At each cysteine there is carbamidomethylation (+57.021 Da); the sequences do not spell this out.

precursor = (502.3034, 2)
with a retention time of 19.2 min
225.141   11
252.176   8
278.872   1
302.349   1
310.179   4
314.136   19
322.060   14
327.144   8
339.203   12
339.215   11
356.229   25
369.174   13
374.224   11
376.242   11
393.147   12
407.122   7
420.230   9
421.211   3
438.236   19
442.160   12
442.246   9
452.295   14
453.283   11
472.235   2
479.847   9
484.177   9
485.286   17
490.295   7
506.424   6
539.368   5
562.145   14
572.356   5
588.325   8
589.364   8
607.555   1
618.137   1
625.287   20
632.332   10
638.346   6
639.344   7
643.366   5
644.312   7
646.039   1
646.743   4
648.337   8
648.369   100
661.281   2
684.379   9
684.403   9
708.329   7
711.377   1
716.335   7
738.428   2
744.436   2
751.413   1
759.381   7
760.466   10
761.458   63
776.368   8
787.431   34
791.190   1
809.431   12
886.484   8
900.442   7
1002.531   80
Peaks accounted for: 648.369 = y5, 761.458 = y6, 356.229 = b3, 438.236 = y3, 339.203 = b3-NH3, 453.283 = b4, 310.179 = y2, 421.211 = y3-NH3, 744.436 = y6-NH3
Best hit: NKLPIQYK (0.95)
Modified residues: none
Elemental formula: C47H78N12O12
Theoretical neutral mass: 1002.5862 Da
Mass error: +6.0 ppm
Share of listed intensity explained: 31%
Backbone bonds with an ion: 5 of 7
Precursor neutral mass: 1002.592 Da

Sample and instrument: Derived from Chlamydomonas reinhardtii. Recorded for this sample: material: purified mitochondria; extract: immunoprecipitation eluate. Cleaved with trypsin. Instrument of acquisition: Q Exactive.